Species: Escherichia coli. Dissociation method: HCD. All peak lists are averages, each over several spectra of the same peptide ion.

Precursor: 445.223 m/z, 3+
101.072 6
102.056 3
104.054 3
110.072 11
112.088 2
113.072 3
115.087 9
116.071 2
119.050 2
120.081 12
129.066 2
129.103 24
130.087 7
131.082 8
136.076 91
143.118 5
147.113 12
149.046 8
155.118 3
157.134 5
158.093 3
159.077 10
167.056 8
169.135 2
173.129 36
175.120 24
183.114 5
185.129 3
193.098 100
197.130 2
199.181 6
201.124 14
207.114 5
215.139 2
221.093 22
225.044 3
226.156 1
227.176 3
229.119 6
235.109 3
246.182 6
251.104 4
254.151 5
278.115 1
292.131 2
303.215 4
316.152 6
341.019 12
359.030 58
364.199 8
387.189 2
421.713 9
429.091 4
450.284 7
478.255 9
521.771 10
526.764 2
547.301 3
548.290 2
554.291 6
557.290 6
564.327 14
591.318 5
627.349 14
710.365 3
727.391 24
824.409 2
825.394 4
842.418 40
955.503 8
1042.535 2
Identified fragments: 193.098 a2; 136.076 Imm-Y; 842.418 y6; 173.129 internal SL-CO; 727.391 y5; 175.120 y1; 221.093 b2; 201.124 internal SL; 564.327 y4; 120.081 Imm-F; 521.771 y8²⁺; 159.077 internal AS; 478.255 y7²⁺; 421.713 y6²⁺; 364.199 y5²⁺; 955.503 y7; 131.082 internal AS-CO; 450.284 y3; 557.290 y9²⁺; 316.152 internal SLD; 229.119 internal LD; 183.114 internal SL-H2O; 207.114 internal YA-CO; 825.394 y6-NH3; 303.215 y2; 547.301 y4-NH3; 235.109 internal YA; 158.093 y1-NH3; 710.365 y5-NH3; 387.189 internal ASLD; 548.290 y9-H2O²⁺; 292.131 b3; 1042.535 y8; 824.409 y6-H2O; 112.088 Imm-R-NH3; 278.115 internal YN
Match: GYASLDYNFKR
Match confidence: 0.99
Molecular formula: C61H88N16O18 | Matched intensity: 67% | Bond coverage: 9 of 10 | Protein: Elongation factor 4 (lepA, P60785) | Taxon: Escherichia coli